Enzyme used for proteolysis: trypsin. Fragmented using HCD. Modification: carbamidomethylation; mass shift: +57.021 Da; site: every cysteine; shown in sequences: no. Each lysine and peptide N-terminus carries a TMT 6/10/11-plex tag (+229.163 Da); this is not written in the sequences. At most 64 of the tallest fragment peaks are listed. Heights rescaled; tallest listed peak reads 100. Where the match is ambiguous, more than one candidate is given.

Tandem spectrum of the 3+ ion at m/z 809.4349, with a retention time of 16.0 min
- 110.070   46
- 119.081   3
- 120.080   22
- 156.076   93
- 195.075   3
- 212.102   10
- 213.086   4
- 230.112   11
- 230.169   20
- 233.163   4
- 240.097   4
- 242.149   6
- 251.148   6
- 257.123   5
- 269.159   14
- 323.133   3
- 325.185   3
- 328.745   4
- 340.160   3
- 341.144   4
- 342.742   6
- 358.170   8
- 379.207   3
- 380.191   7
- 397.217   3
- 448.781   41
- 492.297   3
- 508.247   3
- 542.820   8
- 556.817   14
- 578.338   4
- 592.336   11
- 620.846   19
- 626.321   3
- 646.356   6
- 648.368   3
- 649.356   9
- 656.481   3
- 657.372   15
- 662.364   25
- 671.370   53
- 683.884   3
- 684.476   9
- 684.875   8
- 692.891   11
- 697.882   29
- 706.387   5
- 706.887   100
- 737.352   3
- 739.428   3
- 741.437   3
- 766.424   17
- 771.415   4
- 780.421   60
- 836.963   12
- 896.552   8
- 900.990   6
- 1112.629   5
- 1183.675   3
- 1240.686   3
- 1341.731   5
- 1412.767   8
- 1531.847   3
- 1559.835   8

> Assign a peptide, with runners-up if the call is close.
PKPDSEAGTAFIQTQQLH (prob. 99%)

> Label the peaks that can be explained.
156.08  y1+
269.16  y2+
397.22  y3+
626.32  y5+
684.48  b2+
342.74  b2++
896.55  b4+
448.78  b4++
492.30  b5++
1112.63  b6+
556.82  b6++
592.34  b7++
1240.69  b8+
620.85  b8++
1341.73  b9+
671.37  b9++
1412.77  b10+
706.89  b10++
1559.84  b11+
780.42  b11++
836.96  b12++
900.99  b13++
251.15  y2-H2O+
379.21  y3-H2O+
380.19  y3-NH3+
508.25  y4-NH3+
737.35  y6-NH3+
662.36  b9-H2O++
697.88  b10-H2O++
771.42  b11-H2O++
656.48  a2+
1531.85  a11+
212.10  int(QT-H2O)
213.09  int(PD)
230.11  int(QT)
242.15  int(IQ)
257.12  int(QQ)
340.16  int(QTQ-H2O)
358.17  int(QTQ)
657.37  int(KPDS)
110.07  imm H
120.08  imm F
230.17  intact tag

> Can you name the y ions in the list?
y1, y2, y3 and y5.